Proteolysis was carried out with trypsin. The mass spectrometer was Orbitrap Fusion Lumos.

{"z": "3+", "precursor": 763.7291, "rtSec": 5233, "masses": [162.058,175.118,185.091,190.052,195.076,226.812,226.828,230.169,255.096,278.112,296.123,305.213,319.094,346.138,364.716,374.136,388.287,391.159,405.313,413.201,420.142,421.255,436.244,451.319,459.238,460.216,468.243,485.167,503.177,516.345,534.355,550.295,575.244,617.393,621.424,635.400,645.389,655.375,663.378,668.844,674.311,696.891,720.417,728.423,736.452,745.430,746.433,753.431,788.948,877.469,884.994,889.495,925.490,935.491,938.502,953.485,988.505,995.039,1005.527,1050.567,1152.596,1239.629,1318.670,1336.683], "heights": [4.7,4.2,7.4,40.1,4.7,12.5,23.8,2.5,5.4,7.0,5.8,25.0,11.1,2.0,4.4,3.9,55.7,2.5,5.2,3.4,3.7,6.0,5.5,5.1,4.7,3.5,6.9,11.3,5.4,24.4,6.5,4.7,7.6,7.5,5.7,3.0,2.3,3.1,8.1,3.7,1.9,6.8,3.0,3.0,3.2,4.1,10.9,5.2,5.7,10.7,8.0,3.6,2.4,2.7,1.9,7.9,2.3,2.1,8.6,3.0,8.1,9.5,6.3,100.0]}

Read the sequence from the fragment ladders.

The precursor ion at m/z 763.7291 carries charge 3+, so its neutral mass is 2288.165 Da.

y ladder, read from the C-terminal end, beginning with water plus a proton (19.018):
y1 175.118: +156.100 = R
y3 421.255: +246.137 = a gap that fits F + V (order open)
y4 550.295: +129.040 = E
y5 663.378: +113.083 = L/I
y7 877.469: +214.091 = a gap that fits D + V (order open)
y8 1005.527: +128.058 = Q
y9 1152.596: +147.069 = F
y10 1239.629: +87.033 = S
y11 1336.683: +97.054 = P
From the final y ion to the whole peptide (MH+): 952.49 = a stretch that the mass alone does not identify

The b series goes from the N-terminus, and its starting value is a proton (1.007):
b1 190.052: +189.045 = M(+15.99) with the terminal +42.01
b2 319.094: +129.042 = E
b3 420.142: +101.048 = T
b5 953.485: +533.343 = a gap that fits K(+304.21) + T (order open)

The steps fix (ac)-M(ox)ET<533.343>PSFQ<214.091>LE<246.137>R, where a mass stands for residues that they leave open. Mass does not tell L from I, so L stands for either.

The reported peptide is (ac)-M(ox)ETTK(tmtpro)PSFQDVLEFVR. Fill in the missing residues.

533.343 = TK(tmtpro) (calculated 533.350)
214.091 = DV (calculated 214.095)
246.137 = FV (calculated 246.137)
The peptide's calculated mass is 2288.168 Da.

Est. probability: 0.99
Peak labels:
1336.683  y_11
190.052  b_1
305.213  intact tag
516.345  internal TK(tmtpro)-H2O
319.094  b_2
877.469  y_7
1239.629  y_10
1005.527  y_8
663.378  y_5
1152.596  y_9
884.994  y_12(2+)
953.485  b_5
575.244  internal PSFQD
617.393  internal K(tmtpro)PS
185.091  internal PS
468.243  b_5-H2O(2+)
534.355  internal TK(tmtpro)
1318.670  y_11-H2O
421.255  y_3
255.096  b_2-CH4SO
503.177  b_4-H2O
550.295  y_4
162.058  a_1
175.118  y_1
668.844  y_11(2+)
420.142  b_3
889.495  b_5-CH4SO
460.216  internal PSFQ
635.400  internal TTK(tmtpro)
1050.567  y_15(2+)
391.159  internal FQD
925.490  a_5
988.505  y_8-NH3
674.311  internal PSFQDV